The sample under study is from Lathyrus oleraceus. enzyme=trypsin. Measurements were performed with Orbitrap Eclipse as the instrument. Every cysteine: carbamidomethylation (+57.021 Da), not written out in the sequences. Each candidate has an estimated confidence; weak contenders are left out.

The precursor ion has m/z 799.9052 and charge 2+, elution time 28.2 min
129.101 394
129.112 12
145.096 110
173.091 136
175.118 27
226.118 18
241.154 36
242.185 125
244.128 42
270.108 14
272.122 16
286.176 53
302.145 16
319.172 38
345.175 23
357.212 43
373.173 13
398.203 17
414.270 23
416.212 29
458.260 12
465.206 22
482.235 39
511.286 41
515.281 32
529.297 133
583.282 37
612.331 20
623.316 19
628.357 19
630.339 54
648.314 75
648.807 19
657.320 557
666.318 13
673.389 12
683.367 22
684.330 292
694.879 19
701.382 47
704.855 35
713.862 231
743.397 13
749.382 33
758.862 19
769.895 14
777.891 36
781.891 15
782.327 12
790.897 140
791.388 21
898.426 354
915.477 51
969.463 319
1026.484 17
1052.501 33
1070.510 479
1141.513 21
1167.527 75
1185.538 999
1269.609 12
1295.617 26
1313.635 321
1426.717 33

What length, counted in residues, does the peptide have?
Length: 15 residues.

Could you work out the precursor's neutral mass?
Computed: 1597.796 Da. Method: (m/z − 1.00728) × 2.

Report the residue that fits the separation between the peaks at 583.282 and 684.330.
With a residue mass of 101.048, threonine (T) matches the gap of 101.048.

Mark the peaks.
175.12,y1 +R
319.17,y3 +GS
482.24,y4 +Y
583.28,y5 +T
684.33,y6 +T
898.43,y8 +VD
969.46,y9 +A
1070.51,y10 +T
1185.54,y11 +D
1313.64,y12 +K
657.32,y12^2
1426.72,y13 +I
713.86,y13^2
749.38,y14^2 +A
173.09,b2 +TA
286.18,b3 +I
414.27,b4 +K
529.30,b5 +D
630.34,b6 +T
701.38,b7 +A
915.48,b9 +VD
302.15,y3-17
465.21,y4-17
666.32,y6-18
782.33,y7-17
1052.50,y10-18
1167.53,y11-18
1295.62,y12-18
648.31,y12-18^2
648.81,y12-17^2
704.86,y13-18^2
511.29,b5-18
612.33,b6-18
683.37,b7-18
145.10,a2
673.39,a7
790.90,prec-18^2
791.39,prec-17^2
242.19,int IK
244.13,int KD
345.18,int KDT
357.21,int IKD
416.21,int KDTA
458.26,int IKDT
129.11,Imm-R

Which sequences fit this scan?
* TAIKDTAVDTTYGSR - 0.99